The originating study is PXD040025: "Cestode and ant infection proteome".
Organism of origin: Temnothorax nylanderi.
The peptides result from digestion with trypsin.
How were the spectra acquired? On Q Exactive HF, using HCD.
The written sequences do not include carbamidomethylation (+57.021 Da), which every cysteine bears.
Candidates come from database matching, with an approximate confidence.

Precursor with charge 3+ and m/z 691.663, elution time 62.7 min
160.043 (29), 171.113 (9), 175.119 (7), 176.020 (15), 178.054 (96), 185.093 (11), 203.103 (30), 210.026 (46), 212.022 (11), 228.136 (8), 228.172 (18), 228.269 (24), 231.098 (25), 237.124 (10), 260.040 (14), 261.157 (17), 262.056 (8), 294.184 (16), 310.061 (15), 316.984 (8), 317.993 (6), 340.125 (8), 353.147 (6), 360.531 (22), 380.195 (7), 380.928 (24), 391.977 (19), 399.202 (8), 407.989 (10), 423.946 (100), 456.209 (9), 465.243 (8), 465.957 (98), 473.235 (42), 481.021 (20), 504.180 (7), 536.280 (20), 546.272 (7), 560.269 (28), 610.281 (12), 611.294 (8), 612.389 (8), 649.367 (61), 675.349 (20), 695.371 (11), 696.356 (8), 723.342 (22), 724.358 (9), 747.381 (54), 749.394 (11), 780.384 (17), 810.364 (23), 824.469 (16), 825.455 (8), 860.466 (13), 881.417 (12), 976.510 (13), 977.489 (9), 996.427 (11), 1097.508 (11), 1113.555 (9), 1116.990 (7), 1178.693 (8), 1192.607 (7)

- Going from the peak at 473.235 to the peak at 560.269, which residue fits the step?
  gap=87.034; residue=serine (S); residue mass=87.032

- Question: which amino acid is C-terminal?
  K (lysine).

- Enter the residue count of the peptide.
  19 residues in total.

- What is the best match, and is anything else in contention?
  TELEHLGPVTDASYSPDNK
How sure: 99%

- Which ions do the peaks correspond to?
    203.103 a2
  231.098 b2
  237.124 y4++
  261.157 y2
  380.195 internal LEH
  456.209 y4-NH3
  473.235 y4
  560.269 y5
  610.281 b5
  723.342 y6
  780.384 b7
  810.364 y7
  976.510 b9
  996.427 y9

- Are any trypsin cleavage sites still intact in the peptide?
  No, none.

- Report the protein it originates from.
  Actin-interacting protein 1 (LOC112465146, A0A6J1R129, Temnothorax curvispinosus), residues 478 to 496 (other genes whose proteins hold it: 1).

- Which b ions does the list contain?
  b2, b5, b7 and b9.